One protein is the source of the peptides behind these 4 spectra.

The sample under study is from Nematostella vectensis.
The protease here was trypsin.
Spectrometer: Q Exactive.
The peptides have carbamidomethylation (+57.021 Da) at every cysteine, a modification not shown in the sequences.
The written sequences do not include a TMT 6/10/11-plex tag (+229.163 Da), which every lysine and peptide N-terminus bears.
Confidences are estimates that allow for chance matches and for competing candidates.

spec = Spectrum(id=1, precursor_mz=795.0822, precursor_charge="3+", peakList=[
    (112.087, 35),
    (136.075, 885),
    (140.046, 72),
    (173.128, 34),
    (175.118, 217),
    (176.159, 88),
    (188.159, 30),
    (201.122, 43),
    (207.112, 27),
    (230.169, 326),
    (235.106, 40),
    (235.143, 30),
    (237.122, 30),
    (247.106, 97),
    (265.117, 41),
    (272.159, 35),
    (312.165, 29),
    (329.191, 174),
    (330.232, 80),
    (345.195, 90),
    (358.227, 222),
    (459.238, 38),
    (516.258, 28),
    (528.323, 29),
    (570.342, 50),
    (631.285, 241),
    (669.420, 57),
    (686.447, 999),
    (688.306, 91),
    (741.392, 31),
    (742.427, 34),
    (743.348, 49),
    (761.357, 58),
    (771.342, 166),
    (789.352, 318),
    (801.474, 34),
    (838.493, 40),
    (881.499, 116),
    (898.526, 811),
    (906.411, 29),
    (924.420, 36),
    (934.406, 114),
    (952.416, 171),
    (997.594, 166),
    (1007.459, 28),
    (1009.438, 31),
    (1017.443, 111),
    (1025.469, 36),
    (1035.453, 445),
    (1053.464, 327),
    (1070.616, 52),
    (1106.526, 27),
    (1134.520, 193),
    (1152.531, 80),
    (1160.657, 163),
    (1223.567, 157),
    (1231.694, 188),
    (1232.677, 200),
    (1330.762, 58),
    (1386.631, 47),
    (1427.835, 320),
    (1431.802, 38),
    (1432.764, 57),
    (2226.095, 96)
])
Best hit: DNGDGTYTVAYVPDKPGR (confident)
Interpreted peaks: 112.087 [imm. R-NH3]; 136.075 [imm. Y]; 173.128 [int TV-CO]; 175.118 [y1]; 201.122 [int TV]; 207.112 [int AY-CO]; 230.169 [intact tag]; 235.106 [int AY]; 237.122 [int TY-CO]; 247.106 [int TY-H2O]; 265.117 [int TY]; 272.159 [int TVA]; 312.165 [y3-NH3]; 329.191 [y3]; 345.195 [b1]; 459.238 [b2]; 516.258 [b3]; 570.342 [int PDK]; 631.285 [b4]; 669.420 [y4-NH3]; 686.447 [y4]; 688.306 [b5]; 761.357 [a6]; 771.342 [b6-H2O]; 789.352 [b6]; 801.474 [y5]; 881.499 [y6-NH3]; 898.526 [y6]; 924.420 [a7]; 934.406 [b7-H2O]; 952.416 [b7]; 997.594 [y7]; 1025.469 [a8]; 1035.453 [b8-H2O]; 1053.464 [b8]; 1134.520 [b9-H2O]; 1152.531 [b9]; 1160.657 [y8]; 1223.567 [b10]; 1231.694 [y9]; 1330.762 [y10]; 1386.631 [b11]; 1431.802 [y11]

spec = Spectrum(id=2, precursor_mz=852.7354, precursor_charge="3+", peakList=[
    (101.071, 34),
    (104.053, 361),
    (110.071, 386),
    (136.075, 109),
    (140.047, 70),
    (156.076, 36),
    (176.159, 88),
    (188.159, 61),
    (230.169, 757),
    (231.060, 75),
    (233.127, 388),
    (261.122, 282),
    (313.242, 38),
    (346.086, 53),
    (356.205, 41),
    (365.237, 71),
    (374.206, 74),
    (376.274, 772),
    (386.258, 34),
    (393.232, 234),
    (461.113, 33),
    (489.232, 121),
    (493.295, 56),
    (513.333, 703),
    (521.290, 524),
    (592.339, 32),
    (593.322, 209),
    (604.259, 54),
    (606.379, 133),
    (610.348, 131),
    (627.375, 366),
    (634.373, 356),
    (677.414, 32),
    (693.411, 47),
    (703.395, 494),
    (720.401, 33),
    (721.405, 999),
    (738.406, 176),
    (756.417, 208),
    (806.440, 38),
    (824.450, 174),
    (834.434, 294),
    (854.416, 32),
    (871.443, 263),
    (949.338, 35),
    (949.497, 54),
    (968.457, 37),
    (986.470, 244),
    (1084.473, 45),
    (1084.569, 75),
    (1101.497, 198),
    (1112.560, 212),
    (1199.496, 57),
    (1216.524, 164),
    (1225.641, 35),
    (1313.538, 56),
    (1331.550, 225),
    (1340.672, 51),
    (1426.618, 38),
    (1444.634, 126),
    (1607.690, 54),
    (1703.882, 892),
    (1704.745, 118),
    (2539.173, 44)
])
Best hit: YQISMPYLDDDDDENHK (confident)
Interpreted peaks: 101.071 [imm. Q]; 104.053 [imm. M]; 110.071 [imm. H]; 136.075 [imm. Y]; 230.169 [intact tag]; 231.060 [int DD]; 233.127 [int PY-CO]; 261.122 [int PY]; 346.086 [int DDD]; 365.237 [a1]; 374.206 [int PYL]; 376.274 [y1]; 393.232 [b1]; 461.113 [int DDDD]; 489.232 [int PYLD]; 493.295 [a2]; 513.333 [y2]; 521.290 [b2]; 604.259 [int PYLDD]; 606.379 [a3]; 610.348 [y3-NH3]; 627.375 [y3]; 634.373 [b3]; 693.411 [a4]; 703.395 [b4-H2O]; 721.405 [b4]; 738.406 [y4-H2O]; 756.417 [y4]; 834.434 [b5-H2O]; 854.416 [y5-NH3]; 871.443 [y5]; 949.497 [b6]; 968.457 [y6-H2O]; 986.470 [y6]; 1084.473 [y7-NH3]; 1084.569 [a7]; 1101.497 [y7]; 1112.560 [b7]; 1199.496 [y8-NH3]; 1216.524 [y8]; 1225.641 [b8]; 1313.538 [y9-H2O]; 1331.550 [y9]; 1340.672 [b9]; 1426.618 [y10-H2O]; 1444.634 [y10]; 1607.690 [y11]; 1704.745 [y12]

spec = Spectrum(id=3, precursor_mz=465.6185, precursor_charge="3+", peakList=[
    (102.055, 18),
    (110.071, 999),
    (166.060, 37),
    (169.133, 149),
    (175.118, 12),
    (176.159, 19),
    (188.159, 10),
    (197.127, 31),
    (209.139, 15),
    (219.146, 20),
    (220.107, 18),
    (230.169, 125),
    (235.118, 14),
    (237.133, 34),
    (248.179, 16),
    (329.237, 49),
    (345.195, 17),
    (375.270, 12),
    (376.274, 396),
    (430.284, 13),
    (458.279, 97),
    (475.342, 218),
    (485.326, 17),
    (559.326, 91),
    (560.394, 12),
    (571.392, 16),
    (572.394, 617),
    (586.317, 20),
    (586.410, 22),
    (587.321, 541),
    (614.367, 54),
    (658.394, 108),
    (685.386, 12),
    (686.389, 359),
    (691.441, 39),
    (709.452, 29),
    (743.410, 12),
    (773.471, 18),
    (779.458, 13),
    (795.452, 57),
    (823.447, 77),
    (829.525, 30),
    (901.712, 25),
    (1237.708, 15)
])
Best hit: VEEVHPVK (confident)
Interpreted peaks: 102.055 [imm. E]; 110.071 [imm. H]; 169.133 [int PV-CO]; 197.127 [int PV]; 209.139 [int VH-CO]; 230.169 [intact tag]; 235.118 [int HP]; 237.133 [int VH]; 329.237 [b1]; 376.274 [y1]; 430.284 [a2]; 458.279 [b2]; 475.342 [y2]; 559.326 [a3]; 572.394 [y3]; 587.321 [b3]; 658.394 [a4]; 686.389 [b4]; 691.441 [y4-H2O]; 709.452 [y4]; 795.452 [a5]; 823.447 [b5]

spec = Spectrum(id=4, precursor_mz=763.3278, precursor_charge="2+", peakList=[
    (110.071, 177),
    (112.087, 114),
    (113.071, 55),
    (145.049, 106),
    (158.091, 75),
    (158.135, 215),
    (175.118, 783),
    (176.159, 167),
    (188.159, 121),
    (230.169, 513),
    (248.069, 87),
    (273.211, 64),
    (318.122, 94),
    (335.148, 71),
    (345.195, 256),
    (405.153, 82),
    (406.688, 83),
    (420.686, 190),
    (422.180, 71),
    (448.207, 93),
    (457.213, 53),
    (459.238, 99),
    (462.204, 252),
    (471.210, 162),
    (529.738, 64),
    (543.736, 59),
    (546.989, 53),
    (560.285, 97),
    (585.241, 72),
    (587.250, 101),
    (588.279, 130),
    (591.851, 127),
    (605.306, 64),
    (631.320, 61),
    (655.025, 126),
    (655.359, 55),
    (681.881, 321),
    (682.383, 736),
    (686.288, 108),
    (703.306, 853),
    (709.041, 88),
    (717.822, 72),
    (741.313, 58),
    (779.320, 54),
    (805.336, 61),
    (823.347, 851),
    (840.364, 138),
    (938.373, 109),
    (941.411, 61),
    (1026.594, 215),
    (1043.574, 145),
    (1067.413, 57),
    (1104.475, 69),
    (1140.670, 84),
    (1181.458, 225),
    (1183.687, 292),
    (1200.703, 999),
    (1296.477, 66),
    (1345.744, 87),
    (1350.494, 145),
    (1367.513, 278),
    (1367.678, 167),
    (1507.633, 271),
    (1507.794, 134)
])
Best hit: DNEDHTYSCR (confident)
Interpreted peaks: 110.071 [imm. H]; 112.087 [imm. R-NH3]; 158.091 [y1-NH3]; 175.118 [y1]; 230.169 [intact tag]; 248.069 [int SC]; 318.122 [y2-NH3]; 335.148 [y2]; 345.195 [b1]; 405.153 [y3-NH3]; 420.686 [b5++]; 422.180 [y3]; 459.238 [b2]; 462.204 [b6-H2O++]; 471.210 [b6++]; 543.736 [b7-H2O++]; 560.285 [a3]; 585.241 [y4]; 587.250 [b8-H2O++]; 588.279 [b3]; 686.288 [y5]; 703.306 [b4]; 805.336 [y6-H2O]; 823.347 [y6]; 840.364 [b5]; 938.373 [y7]; 941.411 [b6]; 1067.413 [y8]; 1104.475 [b7]; 1181.458 [y9]

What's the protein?
Calponin-homology (CH) domain-containing protein (NEMVEDRAFT_v1g239614, A7RNL3).